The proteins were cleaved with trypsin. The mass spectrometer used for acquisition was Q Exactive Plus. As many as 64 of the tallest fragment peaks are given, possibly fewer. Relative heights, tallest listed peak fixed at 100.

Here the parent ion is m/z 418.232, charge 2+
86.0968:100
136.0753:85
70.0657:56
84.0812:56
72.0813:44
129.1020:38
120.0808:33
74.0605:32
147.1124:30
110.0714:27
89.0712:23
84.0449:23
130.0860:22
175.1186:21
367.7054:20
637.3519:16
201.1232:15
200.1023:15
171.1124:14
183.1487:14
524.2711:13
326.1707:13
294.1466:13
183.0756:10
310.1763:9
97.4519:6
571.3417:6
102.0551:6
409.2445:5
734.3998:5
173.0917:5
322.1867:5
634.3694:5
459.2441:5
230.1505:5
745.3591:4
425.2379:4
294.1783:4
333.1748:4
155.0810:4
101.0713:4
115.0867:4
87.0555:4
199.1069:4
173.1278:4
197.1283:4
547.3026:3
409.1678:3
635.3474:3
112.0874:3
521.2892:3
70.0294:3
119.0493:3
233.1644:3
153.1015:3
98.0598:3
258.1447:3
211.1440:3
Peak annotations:
147.1124,y1 +K
310.1763,y2 +Y
409.2445,y3 +V
524.2711,y4 +D
637.3519,y5 +I
734.3998,y6 +P
367.7054,y6(2+)
199.1069,b2 +TP
129.1020,y1-H2O
130.0860,y1-NH3
294.1783,b3-H2O
74.0605,a1
171.1124,a2
183.1487,int. PI-CO
211.1440,int. PI
326.1707,int. PID
425.2379,int. PIDV
70.0657,Imm-P
72.0813,Imm-V
84.0812,Imm-K-NH3
86.0968,Imm-L/I
136.0753,Imm-Y
Putative IDs: {"TPIDVYK": 0.99}
Elemental formula: C39H62N8O12; Matched intensity: 67%; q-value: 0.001; Protein's organism: Plasmodium berghei; Residues whose order the peaks leave open: none